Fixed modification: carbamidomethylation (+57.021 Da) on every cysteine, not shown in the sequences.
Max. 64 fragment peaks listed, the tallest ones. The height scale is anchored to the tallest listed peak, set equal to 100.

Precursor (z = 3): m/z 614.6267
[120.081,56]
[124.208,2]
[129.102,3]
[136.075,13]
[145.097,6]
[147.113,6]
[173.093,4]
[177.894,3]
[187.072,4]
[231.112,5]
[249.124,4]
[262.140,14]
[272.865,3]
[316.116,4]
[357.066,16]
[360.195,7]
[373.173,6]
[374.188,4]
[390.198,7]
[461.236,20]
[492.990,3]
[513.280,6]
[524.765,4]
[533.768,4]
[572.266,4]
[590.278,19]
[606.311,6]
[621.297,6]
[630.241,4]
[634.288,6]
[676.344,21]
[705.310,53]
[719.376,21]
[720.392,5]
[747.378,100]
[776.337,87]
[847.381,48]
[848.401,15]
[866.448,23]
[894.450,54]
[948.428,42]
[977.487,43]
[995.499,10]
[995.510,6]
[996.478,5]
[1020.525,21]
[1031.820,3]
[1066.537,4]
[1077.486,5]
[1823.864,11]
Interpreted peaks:
  120.081 Imm-F
  129.102 y_1-18
  136.075 Imm-Y
  145.097 internal TA-28
  147.113 y_1
  173.093 internal TA
  187.072 internal GE
  231.112 internal FT-18
  249.124 internal FT
  262.140 y_2
  316.116 internal ADE
  373.173 y_3-17
  374.188 b_7^2
  390.198 y_3
  461.236 y_4
  513.280 b_5
  524.765 b_10-18^2
  533.768 b_10^2
  572.266 y_5-18
  590.278 y_5
  676.344 b_6
  705.310 y_6
  747.378 b_7
  776.337 y_7
  847.381 y_8
  866.448 a_8
  894.450 b_8
  948.428 y_9
  977.487 b_9-18
  995.499 b_9
  1066.537 b_10
  1077.486 y_10-18
Match: LGRGEYAFTAADEAQDK - 99%
Mods: none
Chemical formula: C79H120N22O29
Matched intensity: 83%
Bond coverage: 12 of 16
Species: Trichoplusia ni
Measured neutral mass: 1840.858 Da
Order not shown by the fragments: L1-E5

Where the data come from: Species listed for the study: Spodoptera frugiperda and Trichoplusia ni. Enzyme: trypsin. Processing: isotope clusters collapsed and converted to charge 1; other peaks left as measured.